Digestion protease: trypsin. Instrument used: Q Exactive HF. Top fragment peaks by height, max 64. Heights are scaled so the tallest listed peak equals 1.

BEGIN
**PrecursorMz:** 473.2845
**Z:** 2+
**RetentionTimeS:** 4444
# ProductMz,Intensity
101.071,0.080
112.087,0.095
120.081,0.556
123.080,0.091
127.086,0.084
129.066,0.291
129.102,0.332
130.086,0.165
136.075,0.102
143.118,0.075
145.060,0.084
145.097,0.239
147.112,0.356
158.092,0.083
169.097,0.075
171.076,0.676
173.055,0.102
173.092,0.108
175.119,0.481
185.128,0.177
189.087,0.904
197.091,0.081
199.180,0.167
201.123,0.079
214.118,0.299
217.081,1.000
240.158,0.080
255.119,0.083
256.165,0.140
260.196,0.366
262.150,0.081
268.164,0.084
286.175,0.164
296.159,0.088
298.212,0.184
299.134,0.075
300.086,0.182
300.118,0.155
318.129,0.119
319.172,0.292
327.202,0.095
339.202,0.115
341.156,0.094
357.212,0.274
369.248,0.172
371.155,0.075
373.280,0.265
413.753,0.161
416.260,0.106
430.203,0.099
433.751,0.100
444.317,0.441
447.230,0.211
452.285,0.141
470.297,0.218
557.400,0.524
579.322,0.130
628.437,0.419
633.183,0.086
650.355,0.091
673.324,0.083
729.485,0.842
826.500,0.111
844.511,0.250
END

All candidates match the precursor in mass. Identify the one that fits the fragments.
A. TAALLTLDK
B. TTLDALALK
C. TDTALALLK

Answer C: TDTALALLK.

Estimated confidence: high
Annotation: 129.102 [y1-H2O] | 130.086 [y1-NH3] | 145.097 [int. TA-CO] | 147.112 [y1] | 173.092 [int. TA] | 185.128 [int. AL] | 189.087 [a2] | 217.081 [b2] | 256.165 [int. ALA] | 260.196 [y2] | 268.164 [int. TAL-H2O] | 286.175 [int. TAL] | 298.212 [int. LAL] | 300.118 [b3-H2O] | 318.129 [b3] | 357.212 [int. TALA] | 369.248 [int. ALAL] | 371.155 [b4-H2O] | 373.280 [y3] | 413.753 [y8-H2O^2] | 444.317 [y4] | 557.400 [y5] | 628.437 [y6] | 729.485 [y7] | 826.500 [y8-H2O] | 844.511 [y8]